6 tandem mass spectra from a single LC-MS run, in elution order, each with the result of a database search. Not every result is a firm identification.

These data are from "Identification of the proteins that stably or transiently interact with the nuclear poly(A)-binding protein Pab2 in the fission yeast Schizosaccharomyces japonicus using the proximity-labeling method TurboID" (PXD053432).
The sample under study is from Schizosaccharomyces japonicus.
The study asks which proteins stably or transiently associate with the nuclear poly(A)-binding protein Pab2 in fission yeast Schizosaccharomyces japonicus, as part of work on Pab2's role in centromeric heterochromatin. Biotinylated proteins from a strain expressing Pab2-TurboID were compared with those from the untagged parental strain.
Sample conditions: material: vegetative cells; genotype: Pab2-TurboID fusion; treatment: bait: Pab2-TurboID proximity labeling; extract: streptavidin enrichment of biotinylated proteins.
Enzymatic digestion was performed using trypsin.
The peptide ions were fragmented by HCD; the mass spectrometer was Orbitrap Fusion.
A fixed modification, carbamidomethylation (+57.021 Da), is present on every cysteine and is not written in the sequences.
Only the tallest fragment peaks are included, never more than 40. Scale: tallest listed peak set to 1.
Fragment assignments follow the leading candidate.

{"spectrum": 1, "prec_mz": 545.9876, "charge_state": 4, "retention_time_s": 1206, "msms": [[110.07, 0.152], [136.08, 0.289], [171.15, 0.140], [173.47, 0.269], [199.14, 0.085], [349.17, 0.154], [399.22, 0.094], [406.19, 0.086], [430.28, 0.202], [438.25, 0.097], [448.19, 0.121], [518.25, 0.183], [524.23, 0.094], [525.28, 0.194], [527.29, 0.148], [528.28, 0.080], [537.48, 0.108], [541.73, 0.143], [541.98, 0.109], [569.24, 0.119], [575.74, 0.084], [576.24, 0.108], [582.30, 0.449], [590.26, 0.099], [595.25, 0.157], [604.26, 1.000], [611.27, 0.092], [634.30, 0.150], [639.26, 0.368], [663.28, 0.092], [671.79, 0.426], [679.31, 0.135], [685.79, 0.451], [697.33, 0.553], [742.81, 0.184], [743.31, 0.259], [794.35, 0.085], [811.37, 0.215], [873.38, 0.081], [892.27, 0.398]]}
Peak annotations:
imm H	110.07
imm Y	136.08
y7++	349.17
y8++	406.19
y4	438.25
y5	525.28
parent-NH3++++	541.73
parent-NH3++++ isotope	541.98
b10++	575.74
b10++ isotope	576.24
y6	582.30
b11-H2O++	595.25
b11++	604.26
a5	611.27
b5	639.26
b12++	685.79
y7	697.33
b13++	742.81
b13++ isotope	743.31
y8-NH3	794.35
y8	811.37
b7	873.38
Leading candidate: HSNYHPHGYGGYNN(+0.98)GSGPHK 90%
Precursor error: +0.2 ppm
Intensity explained: 64%
Cleavages seen: 9 of 19
Organism: Schizosaccharomyces japonicus

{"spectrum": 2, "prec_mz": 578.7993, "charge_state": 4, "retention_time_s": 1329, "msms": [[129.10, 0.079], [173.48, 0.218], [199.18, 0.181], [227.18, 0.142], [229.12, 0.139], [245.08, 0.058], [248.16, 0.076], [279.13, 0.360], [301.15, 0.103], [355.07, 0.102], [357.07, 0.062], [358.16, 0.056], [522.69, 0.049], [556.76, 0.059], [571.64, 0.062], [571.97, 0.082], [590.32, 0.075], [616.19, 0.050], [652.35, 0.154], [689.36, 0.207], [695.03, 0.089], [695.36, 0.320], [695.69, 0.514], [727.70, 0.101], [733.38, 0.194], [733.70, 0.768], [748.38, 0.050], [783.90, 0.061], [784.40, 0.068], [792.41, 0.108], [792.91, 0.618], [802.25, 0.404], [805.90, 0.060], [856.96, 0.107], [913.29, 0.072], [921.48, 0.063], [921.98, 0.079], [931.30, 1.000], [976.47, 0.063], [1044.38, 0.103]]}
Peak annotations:
y1-H2O	129.10
b2	229.12
y2	248.16
internal QTA	301.15
b3	358.16
y15+++	571.64
y15+++ isotope	571.97
y5	590.32
y17+++	652.35
y18+++	695.36
y18+++ isotope	695.69
y19+++	733.70
y14-H2O++	783.90
y14++	792.91
y15++	856.96
y16++	921.48
y16++ isotope	921.98
Leading candidate: IDELEKPQTAQTRPN(+0.98)VNETK 55%; or IDELEKPQ(+0.98)TAQTRPNVNETK 10%; or IDELEKPQTAQ(+0.98)TRPNVNETK 10%; or IDELEKPQTAQTRPNVN(+0.98)ETK 10%
These differ only in where the modification sits.
Organism: Schizosaccharomyces japonicus

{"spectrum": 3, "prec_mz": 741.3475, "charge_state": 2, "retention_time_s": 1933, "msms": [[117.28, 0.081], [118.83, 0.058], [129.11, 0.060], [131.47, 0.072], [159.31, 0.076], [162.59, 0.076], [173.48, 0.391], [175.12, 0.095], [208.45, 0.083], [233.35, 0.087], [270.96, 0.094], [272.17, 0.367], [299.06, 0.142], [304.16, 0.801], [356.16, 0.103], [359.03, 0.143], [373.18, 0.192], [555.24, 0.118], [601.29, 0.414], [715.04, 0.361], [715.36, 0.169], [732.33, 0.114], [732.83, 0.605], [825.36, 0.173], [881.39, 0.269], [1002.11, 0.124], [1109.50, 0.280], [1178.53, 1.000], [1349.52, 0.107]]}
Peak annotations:
a1	129.11
y1	175.12
y2	304.16
b3-NH3	356.16
b3	373.18
b5	601.29
parent-H2O++	732.33
parent-NH3++	732.83
y7	881.39
y9	1109.50
b10	1178.53
Leading candidate: RTDLDFESVDER 80%

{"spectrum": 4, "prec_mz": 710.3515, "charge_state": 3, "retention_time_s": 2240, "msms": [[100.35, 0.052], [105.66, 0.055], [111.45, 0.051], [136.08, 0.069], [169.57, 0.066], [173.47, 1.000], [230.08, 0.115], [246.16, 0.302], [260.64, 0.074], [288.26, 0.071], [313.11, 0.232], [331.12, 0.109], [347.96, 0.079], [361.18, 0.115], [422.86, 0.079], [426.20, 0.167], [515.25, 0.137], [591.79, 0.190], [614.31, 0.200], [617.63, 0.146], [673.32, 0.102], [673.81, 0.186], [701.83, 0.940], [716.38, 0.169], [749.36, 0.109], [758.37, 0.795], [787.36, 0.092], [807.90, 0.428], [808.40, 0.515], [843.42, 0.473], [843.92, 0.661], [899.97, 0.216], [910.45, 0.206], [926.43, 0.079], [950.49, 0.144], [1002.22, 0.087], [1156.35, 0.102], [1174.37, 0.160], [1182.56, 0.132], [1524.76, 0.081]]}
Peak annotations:
imm Y	136.08
b2	230.08
y2	246.16
b3-H2O	313.11
b3	331.12
y3	361.18
b4-H2O	426.20
b5	515.25
y12++	591.79
b6	614.31
y13++	673.32
y14++	701.83
y7	716.38
y15-H2O++	749.36
y15++	758.37
y16++	807.90
y16++ isotope	808.40
y17++	843.42
y17++ isotope	843.92
y18++	899.97
y9	910.45
y19++	950.49
y12	1182.56
Leading candidate: NDTLAVIGYGSQGHGQGLN(+0.98)AR 95%
Precursor error: +1.4 ppm
Intensity explained: 73%
Cleavages seen: 12 of 20
Organism: Schizosaccharomyces japonicus

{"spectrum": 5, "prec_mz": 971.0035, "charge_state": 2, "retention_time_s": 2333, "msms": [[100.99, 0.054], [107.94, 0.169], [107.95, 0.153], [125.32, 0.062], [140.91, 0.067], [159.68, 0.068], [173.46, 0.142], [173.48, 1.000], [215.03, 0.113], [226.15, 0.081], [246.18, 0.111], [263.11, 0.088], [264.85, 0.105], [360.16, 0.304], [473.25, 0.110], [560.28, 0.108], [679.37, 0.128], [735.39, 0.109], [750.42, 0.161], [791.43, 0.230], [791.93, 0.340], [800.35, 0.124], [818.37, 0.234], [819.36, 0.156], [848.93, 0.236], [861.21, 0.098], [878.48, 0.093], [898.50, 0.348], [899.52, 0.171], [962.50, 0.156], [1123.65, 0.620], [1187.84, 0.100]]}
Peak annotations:
internal PK	226.15
y2	246.18
b3	360.16
b4	473.25
b5	560.28
y14++	791.43
y14++ isotope	791.93
b7-H2O	800.35
b7	818.37
y15++	848.93
y8	898.50
parent-NH3++	962.50
y10	1123.65
Leading candidate: MLDLSEEPKPENIAQVK 90%
Precursor error: -0.0 ppm
Intensity explained: 50%
Cleavages seen: 7 of 16
Termini: one end was not made by the enzyme

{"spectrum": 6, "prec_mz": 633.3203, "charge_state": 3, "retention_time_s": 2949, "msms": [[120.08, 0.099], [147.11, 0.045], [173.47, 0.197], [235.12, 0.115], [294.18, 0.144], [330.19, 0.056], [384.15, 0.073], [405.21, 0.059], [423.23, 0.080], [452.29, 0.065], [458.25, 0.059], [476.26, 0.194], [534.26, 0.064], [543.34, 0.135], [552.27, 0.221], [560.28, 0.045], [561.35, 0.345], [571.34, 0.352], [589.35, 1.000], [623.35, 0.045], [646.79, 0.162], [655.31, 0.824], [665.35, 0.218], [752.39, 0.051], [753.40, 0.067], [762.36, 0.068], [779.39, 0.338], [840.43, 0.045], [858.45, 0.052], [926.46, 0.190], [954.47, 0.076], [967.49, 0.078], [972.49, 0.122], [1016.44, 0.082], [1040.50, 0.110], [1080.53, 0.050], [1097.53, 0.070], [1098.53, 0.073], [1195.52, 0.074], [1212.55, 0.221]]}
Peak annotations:
imm F	120.08
y1	147.11
b2	235.12
y2	294.18
b3-H2O	330.19
internal PN(+0.98)GN	384.15
y3-H2O	405.21
y3	423.23
internal PLAGL	452.29
b5-H2O	458.25
b5	476.26
y4-H2O	534.26
y4	552.27
b11++	560.28
a6	561.35
b6-H2O	571.34
b6	589.35
y11-NH3++	646.79
y11++	655.31
y5	665.35
y6-NH3	762.36
y6	779.39
b9-H2O	840.43
b9	858.45
y7	926.46
b10	972.49
y8	1040.50
y9	1097.53
y9 isotope	1098.53
y10-NH3	1195.52
y10	1212.55
Leading candidate: HPLAGLPN(+0.98)GNFNIEEFK 98%
Precursor error: +1.1 ppm
Intensity explained: 88%
Cleavages seen: 13 of 16
Organism: Schizosaccharomyces japonicus